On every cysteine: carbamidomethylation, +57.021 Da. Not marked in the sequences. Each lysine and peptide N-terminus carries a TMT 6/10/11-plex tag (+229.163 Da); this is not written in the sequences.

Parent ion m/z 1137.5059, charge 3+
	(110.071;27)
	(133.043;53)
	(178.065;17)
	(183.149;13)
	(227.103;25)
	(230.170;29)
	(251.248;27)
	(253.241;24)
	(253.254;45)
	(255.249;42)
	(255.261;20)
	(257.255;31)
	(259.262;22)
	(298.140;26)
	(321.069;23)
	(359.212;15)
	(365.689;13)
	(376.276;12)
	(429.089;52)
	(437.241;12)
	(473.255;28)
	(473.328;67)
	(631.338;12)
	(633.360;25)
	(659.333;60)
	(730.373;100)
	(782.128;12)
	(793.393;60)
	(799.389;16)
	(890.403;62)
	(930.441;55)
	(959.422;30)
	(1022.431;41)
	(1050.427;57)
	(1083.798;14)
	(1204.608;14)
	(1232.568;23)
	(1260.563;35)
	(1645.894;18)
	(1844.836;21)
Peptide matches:
* EGGWACCPLPEAVCCEDFIHCCPK, probability 0.99
Modified residues: only the fixed ones
Formula: C139[13C]8H222N36[15N]2O43S6
Calculated mass: 3409.4886 Da
Matched intensity: 63%
Backbone bonds with an ion: 12 of 23
Protein's organism: Cyprinodon variegatus
Observed mass: 3409.496 Da
Order not fixed by the main ion series: P8-L9, P10-I19
Annotated peaks:
ion	m/z
y1 +K	376.276
y2 +P	473.328
y3 +C	633.360
y4 +C	793.393
y5 +H	930.441
b1 +E	359.212
b3 +GG	473.255
b4 +W	659.333
b5 +A	730.373
b6 +C	890.403
b7 +C	1050.427
b9 +PL	1260.563
a4	631.338
a9	1232.568
PE internal	227.103
PEA internal	298.140
CC internal	321.069
PLPE internal	437.241
imm H	110.071
imm C(cam)	133.043
cleaved tag	230.170

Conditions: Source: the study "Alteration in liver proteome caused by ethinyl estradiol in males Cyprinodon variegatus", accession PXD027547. Organism(s): Cyprinodon variegatus. Protease: trypsin. Instrument | LTQ Orbitrap Elite.